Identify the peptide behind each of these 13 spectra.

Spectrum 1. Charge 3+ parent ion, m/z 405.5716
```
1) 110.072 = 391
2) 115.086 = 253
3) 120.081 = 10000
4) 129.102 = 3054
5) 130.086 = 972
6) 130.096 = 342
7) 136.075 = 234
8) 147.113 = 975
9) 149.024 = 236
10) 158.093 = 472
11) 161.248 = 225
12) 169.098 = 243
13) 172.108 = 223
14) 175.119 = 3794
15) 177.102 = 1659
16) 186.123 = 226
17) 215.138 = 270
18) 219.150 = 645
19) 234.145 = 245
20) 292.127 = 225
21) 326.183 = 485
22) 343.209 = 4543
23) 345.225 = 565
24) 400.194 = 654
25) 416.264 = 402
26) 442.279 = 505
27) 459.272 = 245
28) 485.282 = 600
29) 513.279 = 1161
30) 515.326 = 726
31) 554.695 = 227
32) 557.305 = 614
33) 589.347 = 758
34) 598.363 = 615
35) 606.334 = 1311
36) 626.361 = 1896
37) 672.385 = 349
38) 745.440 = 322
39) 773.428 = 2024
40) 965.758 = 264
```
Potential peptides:
- NRELLFVPAR (confident)
Calculated monoisotopic mass: 1213.6931 Da | Precursor error: -0.1 ppm | Bond coverage: 7 of 9 | Measured neutral mass: 1213.693 Da
Assignments: imm(F) = 120.081, y(1)-NH3 = 158.093, PA internal = 169.098, y(3)++ = 172.108, y(1) = 175.119, y(3)-NH3 = 326.183, y(3) = 343.209, b(3) = 400.194, y(4) = 442.279, b(8)++ = 485.282, b(4) = 513.279, y(5) = 589.347, b(5) = 626.361, a(6) = 745.440, b(6) = 773.428

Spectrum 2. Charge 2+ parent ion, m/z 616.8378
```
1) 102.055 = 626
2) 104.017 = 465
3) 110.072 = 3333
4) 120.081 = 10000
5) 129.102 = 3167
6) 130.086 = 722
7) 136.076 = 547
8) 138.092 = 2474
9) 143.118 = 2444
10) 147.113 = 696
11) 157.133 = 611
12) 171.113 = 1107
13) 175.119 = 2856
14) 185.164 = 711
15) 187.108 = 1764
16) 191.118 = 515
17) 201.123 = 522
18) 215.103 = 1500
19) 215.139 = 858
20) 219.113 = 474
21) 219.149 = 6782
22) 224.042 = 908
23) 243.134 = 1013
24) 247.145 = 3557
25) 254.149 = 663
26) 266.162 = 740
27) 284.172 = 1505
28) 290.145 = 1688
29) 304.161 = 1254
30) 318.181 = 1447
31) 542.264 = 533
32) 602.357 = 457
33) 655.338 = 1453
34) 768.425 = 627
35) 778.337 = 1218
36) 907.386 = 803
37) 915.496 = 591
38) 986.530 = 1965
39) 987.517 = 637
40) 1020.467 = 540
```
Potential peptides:
- FVAFLIEEHK (confident)
Calculated monoisotopic mass: 1231.6601 Da | Precursor error: +0.8 ppm | Bond coverage: 6 of 9 | Measured neutral mass: 1231.661 Da
Assignments: imm(E) = 102.055, imm(H) = 110.072, imm(F) = 120.081, y(1)-H2O = 129.102, y(1)-NH3 = 130.086, VA-CO internal = 143.118, y(1) = 147.113, VA internal = 171.113, AF-CO internal = 191.118, IE-CO internal = 215.139, AF internal = 219.113, a(2) = 219.149, IE internal = 243.134, b(2) = 247.145, y(2)-H2O = 266.162, y(2) = 284.172, b(3) = 318.181, y(5) = 655.338, y(6) = 768.425, y(7) = 915.496, y(8) = 986.530

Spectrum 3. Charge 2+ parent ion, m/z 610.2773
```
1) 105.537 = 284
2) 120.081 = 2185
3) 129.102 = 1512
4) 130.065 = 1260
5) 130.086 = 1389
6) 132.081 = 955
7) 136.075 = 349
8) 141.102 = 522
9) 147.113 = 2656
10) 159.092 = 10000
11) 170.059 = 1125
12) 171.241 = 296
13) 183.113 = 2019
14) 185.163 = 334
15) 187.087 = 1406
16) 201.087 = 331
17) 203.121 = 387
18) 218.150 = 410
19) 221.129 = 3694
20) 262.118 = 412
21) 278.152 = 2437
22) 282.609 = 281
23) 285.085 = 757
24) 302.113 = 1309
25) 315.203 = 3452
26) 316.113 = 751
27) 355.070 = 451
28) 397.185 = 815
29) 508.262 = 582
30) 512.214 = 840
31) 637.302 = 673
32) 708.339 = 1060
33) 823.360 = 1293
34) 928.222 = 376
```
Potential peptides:
- (pyro)-QVWDAEMVMK (confident)
Calculated monoisotopic mass: 1218.5413 Da | Precursor error: -1.0 ppm | Bond coverage: 6 of 9 | Measured neutral mass: 1218.540 Da
Assignments: y(1)-H2O = 129.102, y(1)-NH3 = 130.086, y(1) = 147.113, imm(W) = 159.092, a(2) = 183.113, AE internal = 201.087, y(2) = 278.152, WD internal = 302.113, DAE internal = 316.113, b(3) = 397.185, y(4) = 508.262, b(4) = 512.214, y(5) = 637.302, y(6) = 708.339, y(7) = 823.360

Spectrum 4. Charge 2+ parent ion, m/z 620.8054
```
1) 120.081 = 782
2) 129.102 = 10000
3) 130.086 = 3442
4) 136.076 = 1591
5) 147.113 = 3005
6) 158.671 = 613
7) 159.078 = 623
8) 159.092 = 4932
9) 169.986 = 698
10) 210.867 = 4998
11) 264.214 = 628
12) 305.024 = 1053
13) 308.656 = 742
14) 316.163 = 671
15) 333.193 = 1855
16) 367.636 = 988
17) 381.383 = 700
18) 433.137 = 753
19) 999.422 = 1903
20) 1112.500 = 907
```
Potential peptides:
- KLC[+71.0371]EEYAWK (probable)
Measured neutral mass: 1239.596 Da
Assignments: y(1)-H2O = 129.102, y(1)-NH3 = 130.086, imm(Y) = 136.076, y(1) = 147.113, imm(W) = 159.092, y(2)-NH3 = 316.163, y(2) = 333.193, C[+71.0371]EE internal = 433.137, y(7) = 999.422, y(8) = 1112.500

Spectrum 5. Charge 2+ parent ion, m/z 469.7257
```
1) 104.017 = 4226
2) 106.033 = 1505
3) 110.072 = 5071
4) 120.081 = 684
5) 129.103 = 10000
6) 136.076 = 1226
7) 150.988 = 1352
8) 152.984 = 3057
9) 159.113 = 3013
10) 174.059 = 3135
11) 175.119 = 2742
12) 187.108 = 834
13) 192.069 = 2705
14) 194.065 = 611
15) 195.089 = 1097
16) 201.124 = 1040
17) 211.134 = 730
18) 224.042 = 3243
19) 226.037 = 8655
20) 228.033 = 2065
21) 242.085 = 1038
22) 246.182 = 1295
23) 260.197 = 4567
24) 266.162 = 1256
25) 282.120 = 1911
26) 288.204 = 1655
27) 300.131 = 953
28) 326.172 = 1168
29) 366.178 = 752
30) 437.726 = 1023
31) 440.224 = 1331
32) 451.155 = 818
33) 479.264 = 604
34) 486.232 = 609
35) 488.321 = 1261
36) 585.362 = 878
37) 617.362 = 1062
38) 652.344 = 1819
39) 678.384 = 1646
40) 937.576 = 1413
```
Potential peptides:
- M[+15.9949]C[+71.0371]ESLLR (probable)
Measured neutral mass: 937.437 Da
Assignments: y(1) = 175.119, y(2) = 288.204, precursor-CH4SO++ = 437.726, y(4) = 488.321, y(5) = 617.362

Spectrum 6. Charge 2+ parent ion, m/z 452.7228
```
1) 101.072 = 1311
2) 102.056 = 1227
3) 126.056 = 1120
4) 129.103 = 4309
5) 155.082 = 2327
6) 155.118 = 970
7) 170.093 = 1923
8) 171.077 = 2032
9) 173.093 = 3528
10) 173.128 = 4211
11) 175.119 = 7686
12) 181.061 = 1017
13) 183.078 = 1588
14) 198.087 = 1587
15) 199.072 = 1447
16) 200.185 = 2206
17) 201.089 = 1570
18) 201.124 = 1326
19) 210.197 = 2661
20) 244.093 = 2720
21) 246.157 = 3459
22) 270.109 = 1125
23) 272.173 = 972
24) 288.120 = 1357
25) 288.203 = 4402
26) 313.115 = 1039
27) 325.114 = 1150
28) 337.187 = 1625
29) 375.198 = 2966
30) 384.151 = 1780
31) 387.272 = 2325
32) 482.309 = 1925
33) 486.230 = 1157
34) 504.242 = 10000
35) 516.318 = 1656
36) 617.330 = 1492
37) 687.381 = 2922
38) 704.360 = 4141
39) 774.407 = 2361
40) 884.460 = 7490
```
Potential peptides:
- EASIEEAR (confident)
Calculated monoisotopic mass: 903.4298 Da | Precursor error: +1.4 ppm | Bond coverage: 6 of 7 | Measured neutral mass: 903.431 Da
Assignments: a(1) = 102.056, a(2) = 173.093, SI-CO internal = 173.128, y(1) = 175.119, b(2)-H2O = 183.078, b(2) = 201.089, SI internal = 201.124, y(2) = 246.157, b(3)-H2O = 270.109, b(3) = 288.120, y(3) = 375.198, y(4)-H2O = 486.230, y(4) = 504.242, y(5) = 617.330, y(6) = 704.360

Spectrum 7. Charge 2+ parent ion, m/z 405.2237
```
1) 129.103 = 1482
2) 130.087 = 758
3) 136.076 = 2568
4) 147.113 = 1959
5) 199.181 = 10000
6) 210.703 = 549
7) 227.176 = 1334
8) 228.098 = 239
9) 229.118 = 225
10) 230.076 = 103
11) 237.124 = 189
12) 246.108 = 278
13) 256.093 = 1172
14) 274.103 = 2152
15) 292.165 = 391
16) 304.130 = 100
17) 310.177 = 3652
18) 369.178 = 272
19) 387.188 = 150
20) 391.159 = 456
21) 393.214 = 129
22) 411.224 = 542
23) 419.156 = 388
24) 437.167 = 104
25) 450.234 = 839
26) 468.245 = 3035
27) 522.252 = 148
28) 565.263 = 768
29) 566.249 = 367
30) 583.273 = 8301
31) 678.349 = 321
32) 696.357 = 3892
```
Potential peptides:
- LLDGTYK (confident)
Calculated monoisotopic mass: 808.4331 Da | Precursor error: -0.3 ppm | Bond coverage: 6 of 6 | Measured neutral mass: 808.433 Da
Assignments: y(1)-H2O = 129.103, y(1)-NH3 = 130.087, imm(Y) = 136.076, y(1) = 147.113, a(2) = 199.181, b(2) = 227.176, LD internal = 229.118, DGT-H2O internal = 256.093, DGT internal = 274.103, y(2)-H2O = 292.165, y(2) = 310.177, LDGT internal = 387.188, y(3)-H2O = 393.214, y(3) = 411.224, DGTY internal = 437.167, y(4)-H2O = 450.234, y(4) = 468.245, y(5)-H2O = 565.263, y(5)-NH3 = 566.249, y(5) = 583.273, y(6)-H2O = 678.349, y(6) = 696.357

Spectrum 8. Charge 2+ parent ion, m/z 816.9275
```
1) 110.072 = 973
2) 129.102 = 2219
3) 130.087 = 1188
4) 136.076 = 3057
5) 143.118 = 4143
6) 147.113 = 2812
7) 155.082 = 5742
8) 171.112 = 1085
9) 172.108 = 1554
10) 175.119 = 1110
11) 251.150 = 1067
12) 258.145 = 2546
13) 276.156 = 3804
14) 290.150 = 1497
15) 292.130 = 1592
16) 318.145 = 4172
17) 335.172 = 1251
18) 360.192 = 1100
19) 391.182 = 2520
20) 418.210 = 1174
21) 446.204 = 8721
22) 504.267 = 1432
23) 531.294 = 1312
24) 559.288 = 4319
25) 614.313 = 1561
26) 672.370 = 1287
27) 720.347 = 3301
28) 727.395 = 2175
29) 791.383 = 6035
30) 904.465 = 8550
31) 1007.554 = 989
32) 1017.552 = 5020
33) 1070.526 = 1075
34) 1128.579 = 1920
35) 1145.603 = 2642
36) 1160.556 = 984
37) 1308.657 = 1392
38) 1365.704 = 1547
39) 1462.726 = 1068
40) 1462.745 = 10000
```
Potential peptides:
- GLPGYQILATDIDEK (confident)
Calculated monoisotopic mass: 1631.8407 Da | Precursor error: -0.1 ppm | Bond coverage: 12 of 14 | Measured neutral mass: 1631.840 Da
Assignments: y(1)-H2O = 129.102, y(1)-NH3 = 130.087, imm(Y) = 136.076, a(2) = 143.118, y(1) = 147.113, PG internal = 155.082, b(2) = 171.112, y(2)-H2O = 258.145, y(2) = 276.156, YQ internal = 292.130, PGY internal = 318.145, y(3) = 391.182, PGYQ internal = 446.204, y(4) = 504.267, PGYQI internal = 559.288, PGYQIL internal = 672.370, y(6) = 720.347, y(7) = 791.383, y(8) = 904.465, y(9) = 1017.552, y(10)-NH3 = 1128.579, y(10) = 1145.603, y(11) = 1308.657, y(12) = 1365.704, y(13) = 1462.745

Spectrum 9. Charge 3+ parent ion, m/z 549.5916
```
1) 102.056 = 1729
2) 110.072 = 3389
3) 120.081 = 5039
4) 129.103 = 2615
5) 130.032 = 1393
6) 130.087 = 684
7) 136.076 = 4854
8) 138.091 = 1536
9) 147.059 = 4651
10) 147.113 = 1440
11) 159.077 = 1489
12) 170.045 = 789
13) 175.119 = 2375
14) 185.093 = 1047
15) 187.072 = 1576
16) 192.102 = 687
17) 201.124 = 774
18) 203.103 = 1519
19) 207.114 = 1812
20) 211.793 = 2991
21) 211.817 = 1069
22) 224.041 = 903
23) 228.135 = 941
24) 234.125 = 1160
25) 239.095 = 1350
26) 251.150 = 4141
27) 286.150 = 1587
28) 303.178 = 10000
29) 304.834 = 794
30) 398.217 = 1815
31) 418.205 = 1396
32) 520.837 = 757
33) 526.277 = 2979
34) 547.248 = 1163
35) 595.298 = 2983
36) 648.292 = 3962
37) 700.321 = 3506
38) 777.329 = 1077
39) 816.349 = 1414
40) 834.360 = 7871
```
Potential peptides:
- IHFQC[+71.0371]IGETEDQR (probable)
Measured neutral mass: 1645.753 Da
Assignments: imm(E) = 102.056, imm(H) = 110.072, imm(F) = 120.081, GE-CO internal = 159.077, y(1) = 175.119, GE internal = 187.072, b(2) = 251.150, y(2)-NH3 = 286.150, y(2) = 303.178, b(3) = 398.217, y(3) = 418.205, b(4) = 526.277, y(4) = 547.248, y(5) = 648.292, b(5) = 700.321, y(6) = 777.329, y(7)-H2O = 816.349, y(7) = 834.360

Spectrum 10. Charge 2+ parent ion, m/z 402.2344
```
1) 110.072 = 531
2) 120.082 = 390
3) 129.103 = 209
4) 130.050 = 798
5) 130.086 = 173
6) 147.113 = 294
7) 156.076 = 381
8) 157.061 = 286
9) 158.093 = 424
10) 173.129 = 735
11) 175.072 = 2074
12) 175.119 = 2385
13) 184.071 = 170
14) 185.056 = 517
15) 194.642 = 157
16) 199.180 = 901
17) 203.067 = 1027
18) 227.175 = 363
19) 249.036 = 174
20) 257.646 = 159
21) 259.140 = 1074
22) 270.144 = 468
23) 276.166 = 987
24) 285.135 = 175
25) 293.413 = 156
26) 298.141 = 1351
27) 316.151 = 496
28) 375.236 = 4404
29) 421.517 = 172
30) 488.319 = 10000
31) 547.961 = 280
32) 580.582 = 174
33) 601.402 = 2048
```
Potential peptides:
- DSILVTR (confident)
Calculated monoisotopic mass: 802.4549 Da | Precursor error: -0.8 ppm | Bond coverage: 5 of 6 | Measured neutral mass: 802.454 Da
Assignments: y(1)-NH3 = 158.093, a(2) = 175.072, y(1) = 175.119, b(2)-H2O = 185.056, IL-CO internal = 199.180, b(2) = 203.067, IL internal = 227.175, y(2)-NH3 = 259.140, y(2) = 276.166, b(3)-H2O = 298.141, b(3) = 316.151, y(3) = 375.236, y(4) = 488.319, y(5) = 601.402

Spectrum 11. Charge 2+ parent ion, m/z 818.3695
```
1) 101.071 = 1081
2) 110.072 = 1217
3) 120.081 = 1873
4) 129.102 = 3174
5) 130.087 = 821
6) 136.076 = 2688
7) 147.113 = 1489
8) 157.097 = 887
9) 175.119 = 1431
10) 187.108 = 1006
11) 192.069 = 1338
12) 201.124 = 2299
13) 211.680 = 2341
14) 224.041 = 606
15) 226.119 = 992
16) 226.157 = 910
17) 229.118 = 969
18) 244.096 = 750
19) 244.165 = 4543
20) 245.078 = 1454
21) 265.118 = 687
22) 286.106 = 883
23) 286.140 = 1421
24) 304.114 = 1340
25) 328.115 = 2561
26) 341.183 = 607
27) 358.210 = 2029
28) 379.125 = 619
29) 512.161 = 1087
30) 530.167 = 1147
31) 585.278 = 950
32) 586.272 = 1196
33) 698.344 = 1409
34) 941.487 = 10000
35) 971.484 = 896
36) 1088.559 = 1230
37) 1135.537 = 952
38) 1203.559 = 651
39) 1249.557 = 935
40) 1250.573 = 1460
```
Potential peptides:
- EDTSDFPQNMLNPK (confident)
Calculated monoisotopic mass: 1634.7246 Da | Precursor error: -0.1 ppm | Bond coverage: 6 of 13 | Measured neutral mass: 1634.724 Da
Assignments: imm(Q) = 101.071, imm(F) = 120.081, y(1)-H2O = 129.102, y(1)-NH3 = 130.087, y(1) = 147.113, PQ internal = 226.119, y(2)-H2O = 226.157, y(2) = 244.165, b(2) = 245.078, DTS internal = 304.114, b(3)-H2O = 328.115, y(3)-NH3 = 341.183, y(3) = 358.210, b(5)-H2O = 530.167, y(8) = 941.487, y(9) = 1088.559

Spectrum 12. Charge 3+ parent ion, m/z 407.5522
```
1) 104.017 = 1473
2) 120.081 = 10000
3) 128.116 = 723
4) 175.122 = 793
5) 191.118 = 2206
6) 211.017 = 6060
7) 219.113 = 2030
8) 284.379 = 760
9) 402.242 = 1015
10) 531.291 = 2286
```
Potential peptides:
- AFVQPFELNR (probable)
Calculated monoisotopic mass: 1219.6350 Da | Precursor error: -0.2 ppm | Bond coverage: 4 of 9 | Measured neutral mass: 1219.635 Da
Assignments: imm(F) = 120.081, y(1) = 175.122, a(2) = 191.118, b(2) = 219.113, y(3) = 402.242, y(4) = 531.291

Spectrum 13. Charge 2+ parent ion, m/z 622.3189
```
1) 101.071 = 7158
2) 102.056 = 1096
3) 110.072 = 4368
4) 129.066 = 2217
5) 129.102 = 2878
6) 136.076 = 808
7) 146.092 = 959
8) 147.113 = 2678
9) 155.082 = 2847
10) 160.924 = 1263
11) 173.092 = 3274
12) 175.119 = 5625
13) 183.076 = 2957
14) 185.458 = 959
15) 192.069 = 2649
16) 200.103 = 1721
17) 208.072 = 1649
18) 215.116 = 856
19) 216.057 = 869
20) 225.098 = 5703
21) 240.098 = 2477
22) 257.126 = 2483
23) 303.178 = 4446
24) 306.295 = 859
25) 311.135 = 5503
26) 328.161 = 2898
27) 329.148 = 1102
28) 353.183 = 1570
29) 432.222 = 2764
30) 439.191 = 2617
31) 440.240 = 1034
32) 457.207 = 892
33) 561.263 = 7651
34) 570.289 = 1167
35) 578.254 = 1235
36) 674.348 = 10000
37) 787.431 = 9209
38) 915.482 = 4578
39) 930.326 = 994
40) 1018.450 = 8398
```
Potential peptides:
- EAQQLIEEQR (confident)
Calculated monoisotopic mass: 1242.6204 Da | Precursor error: +2.3 ppm | Bond coverage: 7 of 9 | Measured neutral mass: 1242.623 Da
Assignments: imm(Q) = 101.071, a(1) = 102.056, a(2) = 173.092, y(1) = 175.119, b(2)-H2O = 183.076, AQ internal = 200.103, QQ internal = 257.126, y(2) = 303.178, b(3)-H2O = 311.135, AQQ internal = 328.161, b(3) = 329.148, y(3) = 432.222, b(4)-H2O = 439.191, b(4) = 457.207, y(4) = 561.263, b(5) = 570.289, y(5) = 674.348, y(6) = 787.431, y(7) = 915.482

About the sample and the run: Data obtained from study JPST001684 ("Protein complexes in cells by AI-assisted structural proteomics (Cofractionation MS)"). Sample from Bacillus subtilis subsp. subtilis str. 168. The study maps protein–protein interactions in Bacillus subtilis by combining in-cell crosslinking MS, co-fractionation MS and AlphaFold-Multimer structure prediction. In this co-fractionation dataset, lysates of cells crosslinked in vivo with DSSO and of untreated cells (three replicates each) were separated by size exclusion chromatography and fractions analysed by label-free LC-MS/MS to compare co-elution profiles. Enzyme: trypsin. The mass spectrometer was Q Exactive.